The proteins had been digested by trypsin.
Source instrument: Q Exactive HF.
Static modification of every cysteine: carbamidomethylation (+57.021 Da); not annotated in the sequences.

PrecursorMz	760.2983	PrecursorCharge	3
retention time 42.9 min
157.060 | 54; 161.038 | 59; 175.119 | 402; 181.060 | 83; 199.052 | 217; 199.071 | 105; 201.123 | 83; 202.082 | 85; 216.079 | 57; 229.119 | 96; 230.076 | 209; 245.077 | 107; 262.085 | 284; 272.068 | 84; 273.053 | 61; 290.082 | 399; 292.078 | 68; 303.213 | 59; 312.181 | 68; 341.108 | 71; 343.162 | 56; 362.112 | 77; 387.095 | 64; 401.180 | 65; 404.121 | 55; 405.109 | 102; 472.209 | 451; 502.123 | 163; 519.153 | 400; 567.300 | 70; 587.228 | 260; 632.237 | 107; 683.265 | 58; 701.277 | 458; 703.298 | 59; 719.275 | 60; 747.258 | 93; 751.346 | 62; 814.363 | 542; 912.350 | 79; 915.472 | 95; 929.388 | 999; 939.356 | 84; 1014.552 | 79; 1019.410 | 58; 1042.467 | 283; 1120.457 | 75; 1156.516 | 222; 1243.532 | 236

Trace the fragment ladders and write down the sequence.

Charge 3+ and m/z 760.2983 put the neutral mass of the precursor at 2277.873 Da.

The y ladder begins at 19.018 (water plus a proton) and is read from the C-terminus:
y1 175.119: +156.101 = R
y2 312.181: +137.062 = H
y3 472.209: +160.028 = C(+57.02)
y4 587.228: +115.019 = D
y5 701.277: +114.049 = N
y6 814.363: +113.086 = L/I
y7 929.388: +115.025 = D
y8 1042.467: +113.079 = L/I
y9 1156.516: +114.049 = N
y10 1243.532: +87.016 = S
Mass difference, last y ion to MH+: 1035.35 = residues not identified by this step

The b-ion series, read from the N-terminus, with a start of 1.007 (one proton):
b2 290.082: +289.075 = a gap that could be C(+57.02) + E
b3 404.121: +114.039 = N
b4 519.153: +115.032 = D
b5 632.237: +113.084 = L/I
b6 747.258: +115.021 = D

From b 747.258, y 1243.532 and the neutral mass: 289.10 = residues not identified by this step

These singly charged ions give only part of the sequence: [289.075 Da]NDLD[289.10 Da]SNLDLNDCHR. Leu and Ile weigh the same, so both are written L.

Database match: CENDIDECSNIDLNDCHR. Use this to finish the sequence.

Gap 289.075 -> C[Carbamidomethyl]E (289.073)
Gap 289.10 -> EC[Carbamidomethyl] (289.073)
Whole peptide: calculated 2277.868 Da, measured 2277.873.

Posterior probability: 99%
Identified fragments: 175.119 -> y1+ +R, 312.181 -> y2+ +H, 472.209 -> y3+ +C, 587.228 -> y4+ +D, 701.277 -> y5+ +N, 814.363 -> y6+ +L, 929.388 -> y7+ +D, 1042.467 -> y8+ +I, 1156.516 -> y9+ +N, 1243.532 -> y10+ +S, 290.082 -> b2+ +CE, 404.121 -> b3+ +N, 519.153 -> b4+ +D, 632.237 -> b5+ +I, 747.258 -> b6+ +D, 683.265 -> y5-H2O+, 912.350 -> y7-NH3+, 272.068 -> b2-H2O+, 387.095 -> b3-NH3+, 502.123 -> b4-NH3+, 262.085 -> a2+, 201.123 -> int. DI-CO, 202.082 -> int. SN, 229.119 -> int. DI, 230.076 -> int. ND, 245.077 -> int. DE, 343.162 -> int. NDI, 362.112 -> int. CSN, 405.109 -> int. DEC